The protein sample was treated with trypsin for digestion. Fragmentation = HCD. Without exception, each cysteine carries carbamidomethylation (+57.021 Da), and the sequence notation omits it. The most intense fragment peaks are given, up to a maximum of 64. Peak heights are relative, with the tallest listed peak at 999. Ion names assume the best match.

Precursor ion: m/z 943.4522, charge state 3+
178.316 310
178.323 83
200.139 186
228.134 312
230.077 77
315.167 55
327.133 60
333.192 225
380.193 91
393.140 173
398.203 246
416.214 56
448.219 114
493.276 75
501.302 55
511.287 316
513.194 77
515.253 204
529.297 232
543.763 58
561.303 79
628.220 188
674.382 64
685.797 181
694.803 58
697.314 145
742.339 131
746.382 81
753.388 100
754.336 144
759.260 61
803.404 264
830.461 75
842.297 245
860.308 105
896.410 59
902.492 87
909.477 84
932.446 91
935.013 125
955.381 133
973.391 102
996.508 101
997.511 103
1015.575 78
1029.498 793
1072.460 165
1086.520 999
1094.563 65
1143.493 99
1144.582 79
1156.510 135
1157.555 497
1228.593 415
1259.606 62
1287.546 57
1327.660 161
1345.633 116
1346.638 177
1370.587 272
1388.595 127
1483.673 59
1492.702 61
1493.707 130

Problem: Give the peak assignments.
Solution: {"200.139": "a2", "228.134": "b2", "230.077": "DN internal", "315.167": "b3", "333.192": "y2", "398.203": "b4-H2O", "416.214": "b4", "448.219": "y3", "501.302": "a5", "511.287": "b5-H2O", "513.194": "PDDNA internal", "515.253": "y9++", "529.297": "b5", "543.763": "y10++", "561.303": "y4", "628.220": "PDDNAD internal", "746.382": "y6", "803.404": "y7", "932.446": "y8", "1029.498": "y9", "1086.520": "y10", "1156.510": "b11", "1157.555": "y11", "1228.593": "y12", "1287.546": "b12", "1327.660": "y13", "1370.587": "b13-H2O", "1388.595": "b13", "1483.673": "b14-H2O"}

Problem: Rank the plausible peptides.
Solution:
1. NLSTLPDDNADMTLVAAGPEGGQIDWK, 99%

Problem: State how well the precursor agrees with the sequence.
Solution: Calculated m/z 943.4518 implies an error of +0.5 ppm.